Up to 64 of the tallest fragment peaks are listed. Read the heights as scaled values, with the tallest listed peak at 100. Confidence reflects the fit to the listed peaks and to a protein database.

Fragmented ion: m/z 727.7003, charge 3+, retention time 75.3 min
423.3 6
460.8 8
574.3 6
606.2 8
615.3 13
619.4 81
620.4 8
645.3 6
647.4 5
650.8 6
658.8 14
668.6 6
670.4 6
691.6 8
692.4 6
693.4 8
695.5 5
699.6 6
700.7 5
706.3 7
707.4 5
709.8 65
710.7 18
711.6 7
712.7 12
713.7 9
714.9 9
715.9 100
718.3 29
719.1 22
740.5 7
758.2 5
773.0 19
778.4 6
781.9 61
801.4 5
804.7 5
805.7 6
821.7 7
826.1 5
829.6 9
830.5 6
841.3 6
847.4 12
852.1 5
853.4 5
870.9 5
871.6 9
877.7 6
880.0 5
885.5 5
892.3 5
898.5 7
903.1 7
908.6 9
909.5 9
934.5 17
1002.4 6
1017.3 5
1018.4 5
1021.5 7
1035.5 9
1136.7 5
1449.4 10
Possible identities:
* M[Oxidation]TPIVSIIMGSTSDLPVM[Oxidation]EK	99%
Modifications: oxidation on M1 and oxidation on M18
Molecular formula: C93H161N21O32S3
Protein match: N5-carboxyaminoimidazole ribonucleotide mutase (purE, A0A679HST8)
Position in protein: 3-22
Protein's organism: Bacteroides thetaiotaomicron
Observed mass: 2180.079 Da
Annotated peaks: y5 (619.4) | b15(2+) (781.9) | b15-H2O(2+) (773.0) | y8 (934.5) | b13-H2O(2+) (658.8) | b12-H2O(2+) (615.3) | y7 (847.4) | y13(2+) (712.7) | b8 (871.6) | y9 (1035.5) | y5 isotope (620.4) | b7-H2O (740.5) | b6 (645.3) | y3 (423.3) | b17(2+) (880.0)

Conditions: Source organism: Bacteroides thetaiotaomicron. Recorded for this sample: strain: 3731. The protein sample was treated with trypsin for digestion. Which instrument and fragmentation? LTQ Orbitrap Classic and CID. Fragments were measured at unit resolution, so match them within 0.5 m/z.